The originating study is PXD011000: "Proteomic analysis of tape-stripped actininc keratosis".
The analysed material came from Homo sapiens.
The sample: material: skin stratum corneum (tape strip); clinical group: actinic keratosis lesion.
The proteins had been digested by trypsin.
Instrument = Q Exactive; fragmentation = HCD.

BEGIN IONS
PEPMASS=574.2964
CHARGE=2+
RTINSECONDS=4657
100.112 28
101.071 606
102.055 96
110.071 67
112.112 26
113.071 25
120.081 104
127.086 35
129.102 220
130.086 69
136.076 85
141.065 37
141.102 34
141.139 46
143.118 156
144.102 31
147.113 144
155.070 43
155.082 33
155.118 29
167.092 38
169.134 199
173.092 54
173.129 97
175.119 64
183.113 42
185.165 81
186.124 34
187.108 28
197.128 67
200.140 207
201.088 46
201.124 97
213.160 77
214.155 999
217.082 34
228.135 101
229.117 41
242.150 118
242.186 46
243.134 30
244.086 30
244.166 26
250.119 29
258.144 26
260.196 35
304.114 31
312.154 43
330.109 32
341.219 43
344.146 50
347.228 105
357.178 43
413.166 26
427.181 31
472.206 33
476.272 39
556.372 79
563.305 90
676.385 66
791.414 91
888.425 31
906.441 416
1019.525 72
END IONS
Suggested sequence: (cam)-ALDDISESIK (confidence 80%)
Peak labels:
a1	101.071
immonium E	102.055
y1-H2O	129.102
y1-NH3	130.086
y1	147.113
int IS-CO	173.129
int IS-H2O	183.113
int IS	201.124
a2	214.155
int SE	217.082
int LD	229.117
b2	242.150
y2-H2O	242.186
y2	260.196
int SES	304.114
int LDD	344.146
y3	347.228
b3	357.178
b4	472.206
y4	476.272
y5	563.305
y6	676.385
y7	791.414
y8-H2O	888.425
y8	906.441
y9	1019.525